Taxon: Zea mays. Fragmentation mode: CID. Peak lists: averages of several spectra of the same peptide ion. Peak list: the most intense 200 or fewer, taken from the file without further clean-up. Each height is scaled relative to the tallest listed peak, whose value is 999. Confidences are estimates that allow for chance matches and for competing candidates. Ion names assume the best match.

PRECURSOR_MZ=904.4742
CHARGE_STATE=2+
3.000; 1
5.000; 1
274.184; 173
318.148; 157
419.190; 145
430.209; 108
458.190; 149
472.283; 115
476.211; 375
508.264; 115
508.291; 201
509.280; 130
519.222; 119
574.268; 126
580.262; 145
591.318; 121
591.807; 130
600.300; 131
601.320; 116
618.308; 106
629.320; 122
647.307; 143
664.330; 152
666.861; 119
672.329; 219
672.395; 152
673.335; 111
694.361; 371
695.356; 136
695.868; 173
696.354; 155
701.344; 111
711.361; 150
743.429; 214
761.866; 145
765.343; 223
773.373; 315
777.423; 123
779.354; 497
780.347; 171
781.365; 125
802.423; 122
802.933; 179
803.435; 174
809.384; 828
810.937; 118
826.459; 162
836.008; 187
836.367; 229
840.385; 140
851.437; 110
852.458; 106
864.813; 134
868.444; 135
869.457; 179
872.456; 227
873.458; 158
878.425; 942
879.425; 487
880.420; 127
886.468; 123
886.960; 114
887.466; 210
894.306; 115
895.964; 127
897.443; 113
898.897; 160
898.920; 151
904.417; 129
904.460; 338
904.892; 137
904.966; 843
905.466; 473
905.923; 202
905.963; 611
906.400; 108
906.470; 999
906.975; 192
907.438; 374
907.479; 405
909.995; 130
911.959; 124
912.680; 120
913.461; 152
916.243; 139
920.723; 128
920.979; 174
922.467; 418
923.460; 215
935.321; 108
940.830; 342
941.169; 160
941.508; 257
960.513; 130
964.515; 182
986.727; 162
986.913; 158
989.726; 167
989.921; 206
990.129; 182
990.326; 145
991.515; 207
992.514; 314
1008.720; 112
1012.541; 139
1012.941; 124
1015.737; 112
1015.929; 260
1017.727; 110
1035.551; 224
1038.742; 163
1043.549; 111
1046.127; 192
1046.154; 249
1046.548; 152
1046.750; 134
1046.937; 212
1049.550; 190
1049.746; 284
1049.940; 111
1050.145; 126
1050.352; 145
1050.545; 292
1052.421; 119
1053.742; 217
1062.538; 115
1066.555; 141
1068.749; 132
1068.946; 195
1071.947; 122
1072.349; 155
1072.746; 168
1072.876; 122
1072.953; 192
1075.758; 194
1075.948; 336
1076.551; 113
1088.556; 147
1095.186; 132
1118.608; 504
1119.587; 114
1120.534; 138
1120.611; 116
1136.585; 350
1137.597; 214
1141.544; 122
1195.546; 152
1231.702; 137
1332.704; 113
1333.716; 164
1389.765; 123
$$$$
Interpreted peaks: 274.184: y2 | 318.148: b3 | 419.190: b4 | 476.211: b5 | 508.291: y4 | 509.280: y8-H2O 2+ | 666.861: y11 2+ | 672.329: b7 | 673.335: b7 isotope | 694.361: y5 | 695.356: y5 isotope | 773.373: b8 | 802.423: y14 2+ | 802.933: y14 2+ isotope | 803.435: y14 2+ 2nd isotope | 809.384: y6 | 868.444: b9-H2O | 872.456: precursor-CH4SO 2+ | 886.468: b9 | 895.964: precursor-NH3 2+ | 904.460: precursor 2+ | 922.467: y7 | 923.460: y7 isotope | 1035.551: y8 | 1118.608: y9-H2O | 1119.587: y9-NH3 | 1136.585: y9 | 1137.597: y9 isotope | 1332.704: y11 | 1333.716: y11 isotope
Sequences that fit:
- GM(+15.99)LTGPVTILN(+0.98)WSFVR: 99%
PTMs: oxidation on M2 and deamidation on N11
Chemical formula: C83H130N20O23S
Calculated mass: 1806.9338 Da
Share of listed intensity explained: 24%
Cleavages seen: 11 of 15
Order not shown by the fragments: G1-M2, P6-V7, S13-F14, V15-R16